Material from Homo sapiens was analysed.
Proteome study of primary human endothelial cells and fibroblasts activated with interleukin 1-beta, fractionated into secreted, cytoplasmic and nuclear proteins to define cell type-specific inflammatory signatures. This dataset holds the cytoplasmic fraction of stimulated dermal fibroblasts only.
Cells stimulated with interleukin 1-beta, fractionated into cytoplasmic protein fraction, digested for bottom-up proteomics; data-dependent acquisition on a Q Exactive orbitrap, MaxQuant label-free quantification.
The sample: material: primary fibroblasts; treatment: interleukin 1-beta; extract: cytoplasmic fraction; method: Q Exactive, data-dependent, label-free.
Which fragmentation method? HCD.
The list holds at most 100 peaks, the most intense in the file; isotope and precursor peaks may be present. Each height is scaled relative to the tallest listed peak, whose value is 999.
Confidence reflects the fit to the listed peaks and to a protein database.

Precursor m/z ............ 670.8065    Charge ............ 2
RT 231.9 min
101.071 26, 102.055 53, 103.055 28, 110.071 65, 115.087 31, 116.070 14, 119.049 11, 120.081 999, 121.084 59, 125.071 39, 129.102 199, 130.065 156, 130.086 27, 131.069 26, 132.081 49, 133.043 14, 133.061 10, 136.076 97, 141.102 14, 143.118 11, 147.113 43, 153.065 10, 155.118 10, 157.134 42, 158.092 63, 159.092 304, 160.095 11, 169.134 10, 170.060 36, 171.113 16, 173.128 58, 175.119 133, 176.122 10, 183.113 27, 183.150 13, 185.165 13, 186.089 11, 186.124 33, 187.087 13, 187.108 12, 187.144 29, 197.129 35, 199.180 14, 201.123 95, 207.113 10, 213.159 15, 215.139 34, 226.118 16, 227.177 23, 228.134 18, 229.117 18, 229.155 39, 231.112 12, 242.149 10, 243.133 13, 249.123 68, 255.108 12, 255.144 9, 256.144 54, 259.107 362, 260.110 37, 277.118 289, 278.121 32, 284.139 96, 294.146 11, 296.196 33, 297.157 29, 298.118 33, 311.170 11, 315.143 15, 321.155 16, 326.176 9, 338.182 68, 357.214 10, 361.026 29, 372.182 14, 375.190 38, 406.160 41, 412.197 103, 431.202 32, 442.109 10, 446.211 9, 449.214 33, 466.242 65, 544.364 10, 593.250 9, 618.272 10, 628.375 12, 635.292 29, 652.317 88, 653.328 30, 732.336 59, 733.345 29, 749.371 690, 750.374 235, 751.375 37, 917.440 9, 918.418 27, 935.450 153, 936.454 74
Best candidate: (+42.01)-SFEWPWQYR
Probability correct: 99%
Monoisotopic mass: 1339.5986 Da; Precursor error: -0.1 ppm; Intensity explained: 71%; Measured neutral mass: 1339.598 Da; Order taken from the database: S1-F2
Peak annotations:
mz,ion
120.081,immonium F
749.371,y5+
259.107,b2-H2O+
159.092,immonium W
277.118,b2+
750.374,y5+ isotope
935.450,y6+
175.119,y1+
412.197,internal PWQ
136.076,immonium Y
284.139,internal WP
652.317,y4+
936.454,y6+ isotope
338.182,y2+
249.123,a2+
466.242,y3+
158.092,y1-NH3+
121.084,immonium F isotope
256.144,internal WP-CO
102.055,a1+
406.160,b3+
375.190,y5++
751.375,y5+ 2nd isotope
260.110,b2-H2O+ isotope
449.214,y3-NH3+
278.121,b2+ isotope
635.292,y4-NH3+
918.418,y6-NH3+
101.071,immonium Q
321.155,y2-NH3+
315.143,internal WQ
160.095,immonium W isotope
176.122,y1+ isotope